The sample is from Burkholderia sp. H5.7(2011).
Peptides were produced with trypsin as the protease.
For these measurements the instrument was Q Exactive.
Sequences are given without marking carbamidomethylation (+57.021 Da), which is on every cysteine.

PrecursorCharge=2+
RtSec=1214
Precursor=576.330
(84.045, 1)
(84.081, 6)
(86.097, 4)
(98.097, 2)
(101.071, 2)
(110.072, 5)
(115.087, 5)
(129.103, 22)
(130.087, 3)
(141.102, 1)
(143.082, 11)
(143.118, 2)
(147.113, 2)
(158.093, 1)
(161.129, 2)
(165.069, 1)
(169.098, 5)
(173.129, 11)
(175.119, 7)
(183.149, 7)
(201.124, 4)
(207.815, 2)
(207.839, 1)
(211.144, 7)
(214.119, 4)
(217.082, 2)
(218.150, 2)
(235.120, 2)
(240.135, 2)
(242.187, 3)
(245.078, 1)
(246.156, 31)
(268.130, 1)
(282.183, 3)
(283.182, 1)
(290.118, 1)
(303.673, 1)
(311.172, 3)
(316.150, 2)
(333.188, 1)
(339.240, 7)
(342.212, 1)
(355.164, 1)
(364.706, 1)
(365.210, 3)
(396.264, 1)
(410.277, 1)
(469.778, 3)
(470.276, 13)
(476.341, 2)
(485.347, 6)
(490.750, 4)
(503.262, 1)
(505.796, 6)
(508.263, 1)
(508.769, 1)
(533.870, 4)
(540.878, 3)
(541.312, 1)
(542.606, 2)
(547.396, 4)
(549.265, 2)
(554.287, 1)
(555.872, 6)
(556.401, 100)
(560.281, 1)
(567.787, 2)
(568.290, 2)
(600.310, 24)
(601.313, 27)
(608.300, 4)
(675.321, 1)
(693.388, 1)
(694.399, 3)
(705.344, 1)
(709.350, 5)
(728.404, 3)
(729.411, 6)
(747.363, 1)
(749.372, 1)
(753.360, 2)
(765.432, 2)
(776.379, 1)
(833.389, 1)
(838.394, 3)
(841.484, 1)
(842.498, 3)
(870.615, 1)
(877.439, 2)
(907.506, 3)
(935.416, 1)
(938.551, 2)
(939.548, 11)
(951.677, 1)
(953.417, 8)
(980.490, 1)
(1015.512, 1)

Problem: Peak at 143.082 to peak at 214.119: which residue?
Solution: The separation is 71.037, consistent with alanine (A) at residue mass 71.037.

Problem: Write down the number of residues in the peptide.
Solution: Number of residues: 12.

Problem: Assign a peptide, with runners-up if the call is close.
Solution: AAAPLKPAADAR
Posterior probability: 99%

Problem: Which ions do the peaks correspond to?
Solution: 84.081 (imm(K-17)); 86.097 (imm(L/I)); 115.087 (a2); 143.082 (b2); 158.093 (y1-17); 175.119 (y1); 214.119 (b3); 240.135 (int AAP); 246.156 (y2); 282.183 (int APL); 311.172 (b4); 339.240 (int PLK); 355.164 (int PAAD); 364.706 (y7^2); 410.277 (int APLK); 469.778 (y9^2); 503.262 (y5); 600.310 (y6); 728.404 (y7); 841.484 (y8); 938.551 (y9)

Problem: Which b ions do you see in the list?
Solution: b2, b3 and b4.

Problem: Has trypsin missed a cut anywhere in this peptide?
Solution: None present.